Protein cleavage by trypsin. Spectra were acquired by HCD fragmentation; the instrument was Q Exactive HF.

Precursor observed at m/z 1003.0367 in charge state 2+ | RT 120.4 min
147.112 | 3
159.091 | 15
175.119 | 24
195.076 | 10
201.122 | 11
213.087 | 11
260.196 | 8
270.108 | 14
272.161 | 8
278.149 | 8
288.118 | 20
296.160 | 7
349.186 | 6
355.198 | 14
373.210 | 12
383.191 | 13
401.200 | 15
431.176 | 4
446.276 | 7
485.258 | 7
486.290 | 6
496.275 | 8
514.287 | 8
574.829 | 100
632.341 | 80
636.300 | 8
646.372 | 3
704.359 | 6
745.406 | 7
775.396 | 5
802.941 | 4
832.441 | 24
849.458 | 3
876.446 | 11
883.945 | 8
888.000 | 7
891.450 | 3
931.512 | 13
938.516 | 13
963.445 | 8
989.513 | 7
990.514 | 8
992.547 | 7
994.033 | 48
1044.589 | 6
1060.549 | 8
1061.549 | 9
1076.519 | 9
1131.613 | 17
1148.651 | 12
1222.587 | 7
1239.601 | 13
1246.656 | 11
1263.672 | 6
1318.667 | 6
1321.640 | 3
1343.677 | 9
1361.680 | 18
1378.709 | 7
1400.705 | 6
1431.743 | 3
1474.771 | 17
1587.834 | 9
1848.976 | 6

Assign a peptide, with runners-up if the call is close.
1. ETGLLLDDSLVSLFGNRR	confident

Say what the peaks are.
- y1, 175.119
- y7, 849.458
- y10, 1148.651
- y10++, 574.829
- y11, 1263.672
- y11++, 632.341
- y12, 1378.709
- y14++, 802.941
- y16++, 888.000
- y17++, 938.516
- b3, 288.118
- b4, 401.200
- b5, 514.287
- y4-NH3, 485.258
- y6-NH3, 745.406
- y7-NH3, 832.441
- y8-NH3, 931.512
- y9-NH3, 1044.589
- y10-NH3, 1131.613
- y11-NH3, 1246.656
- y12-NH3, 1361.680
- y13-NH3, 1474.771
- y14-NH3, 1587.834
- b2-H2O, 213.087
- b3-H2O, 270.108
- b4-H2O, 383.191
- b5-H2O, 496.275
- a4, 373.210
- a5, 486.290
- precursor-H2O++, 994.033
- int SL, 201.122
- int TGL, 272.161
- int LDDS, 431.176
Probable co-eluting peptide: KSDLFQEDLYPPTAGPDAALTAEEWLK (3+), giving y1 147.112, y2 260.196, y3 446.276, y5 704.359, y6 775.396, y7 876.446, b8 963.445, b9 1076.519, y12 1343.677, y13 1400.705